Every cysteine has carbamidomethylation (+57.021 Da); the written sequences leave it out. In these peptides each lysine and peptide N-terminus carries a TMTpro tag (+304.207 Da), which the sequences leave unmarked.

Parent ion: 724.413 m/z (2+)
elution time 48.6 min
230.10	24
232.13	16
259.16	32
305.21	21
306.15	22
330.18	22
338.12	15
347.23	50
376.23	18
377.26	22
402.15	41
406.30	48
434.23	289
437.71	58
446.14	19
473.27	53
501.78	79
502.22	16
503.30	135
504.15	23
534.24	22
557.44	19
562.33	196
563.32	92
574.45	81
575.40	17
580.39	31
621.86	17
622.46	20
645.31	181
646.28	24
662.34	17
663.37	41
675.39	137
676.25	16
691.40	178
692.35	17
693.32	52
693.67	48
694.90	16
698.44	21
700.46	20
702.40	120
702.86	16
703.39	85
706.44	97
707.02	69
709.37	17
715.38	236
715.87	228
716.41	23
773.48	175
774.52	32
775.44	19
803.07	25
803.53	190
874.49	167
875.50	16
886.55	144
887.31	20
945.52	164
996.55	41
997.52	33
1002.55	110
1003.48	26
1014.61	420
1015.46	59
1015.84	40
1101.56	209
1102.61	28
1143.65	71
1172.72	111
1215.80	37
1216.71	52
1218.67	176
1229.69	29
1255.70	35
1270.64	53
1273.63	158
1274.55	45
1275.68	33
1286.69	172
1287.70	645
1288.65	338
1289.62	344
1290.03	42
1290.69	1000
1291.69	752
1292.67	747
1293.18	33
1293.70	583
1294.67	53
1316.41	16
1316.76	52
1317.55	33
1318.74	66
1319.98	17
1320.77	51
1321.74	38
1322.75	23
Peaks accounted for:
y3 +ATR: 347.23
y5 +GV: 503.30
y6 +A: 574.45
y7 +A: 645.31
y8 +Q: 773.48
y9 +L: 886.55
y10 +Q: 1014.61
b1 +E: 434.23
b2 +Q: 562.33
b3 +L: 675.39
b4 +Q: 803.53
b5 +A: 874.49
b6 +A: 945.52
b7 +G: 1002.55
b8 +V: 1101.56
b9 +A: 1172.72
b10 +T: 1273.63
y2-NH3: 259.16
y3-NH3: 330.18
y10-H2O: 996.55
b10-H2O: 1255.70
a1: 406.30
a2: 534.24
precursor-H2O 2+: 715.38
y5 iso1: 504.15
b2 iso1: 563.32
y6 iso1: 575.40
y7 iso1: 646.28
b3 iso1: 676.25
y8 iso1: 774.52
b5 iso1: 875.50
b7 iso1: 1003.48
y10 iso1: 1015.46
b8 iso1: 1102.61
b10 iso1: 1274.55
Peptide call: EQLQAAGVATR, 99%
Modifications: only the fixed ones
Formula: C55[13C]7H107N17[15N]2O20
Monoisotopic mass: 1446.8115 Da
Explained intensity: 34%
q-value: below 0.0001
From protein: Transketolase (KY5_1859, A0A291Q5W8)
Species: Streptomyces formicae
Order not shown by the fragments: none

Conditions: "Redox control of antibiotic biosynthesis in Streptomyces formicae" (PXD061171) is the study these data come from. The sample comes from Streptomyces formicae. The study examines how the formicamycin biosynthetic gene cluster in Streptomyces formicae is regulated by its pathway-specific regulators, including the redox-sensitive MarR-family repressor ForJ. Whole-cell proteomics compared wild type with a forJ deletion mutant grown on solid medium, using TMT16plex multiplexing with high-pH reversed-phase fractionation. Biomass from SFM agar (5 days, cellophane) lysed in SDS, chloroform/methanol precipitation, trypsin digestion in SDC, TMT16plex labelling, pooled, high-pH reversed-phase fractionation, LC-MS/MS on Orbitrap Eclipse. The sample: material: whole-cell biomass; medium: SFM agar; time: 5 days growth. Enzyme used for proteolysis: trypsin. Fragment spectra were generated by CID and measured on Orbitrap Eclipse. Fragment m/z values are accurate only to about 0.5.